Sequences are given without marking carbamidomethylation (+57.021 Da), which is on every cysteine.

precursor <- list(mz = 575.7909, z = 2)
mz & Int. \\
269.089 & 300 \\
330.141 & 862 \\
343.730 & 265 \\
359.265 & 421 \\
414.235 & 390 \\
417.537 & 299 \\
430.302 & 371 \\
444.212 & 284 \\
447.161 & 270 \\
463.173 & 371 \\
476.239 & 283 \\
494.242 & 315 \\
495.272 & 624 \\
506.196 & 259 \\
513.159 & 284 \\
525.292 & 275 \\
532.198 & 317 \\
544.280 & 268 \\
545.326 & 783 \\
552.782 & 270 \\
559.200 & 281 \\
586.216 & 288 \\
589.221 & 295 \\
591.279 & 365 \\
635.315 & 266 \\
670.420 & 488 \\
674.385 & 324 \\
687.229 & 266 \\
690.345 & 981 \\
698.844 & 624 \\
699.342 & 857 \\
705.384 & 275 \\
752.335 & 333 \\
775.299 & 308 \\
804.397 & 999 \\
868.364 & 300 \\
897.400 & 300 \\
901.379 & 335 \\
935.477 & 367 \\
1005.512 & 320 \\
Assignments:
330.14 → b3
359.27 → y3
414.24 → int DAKV
430.30 → y4
545.33 → y5
589.22 → b5-17
775.30 → b7-17
935.48 → y8
Leading candidate: NTNFEDAKVL
Reliability: 99%
Chemical formula: C50H79N13O18 | Mass error: +0.6 ppm | Intensity explained: 24% | Cleavages seen: 5 of 9 | Protein's organism: Escherichia coli | Observed mass: 1149.567 Da

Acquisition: Species in the dataset: Saccharomyces cerevisiae and Escherichia coli str. K-12 substr. W3110. Experimental condition: extract: newly synthesised protein eluate (amino acid-blocked streptavidin beads). Proteolysis: trypsin. What were the spectra measured on? Bruker Daltonics timsTOF series.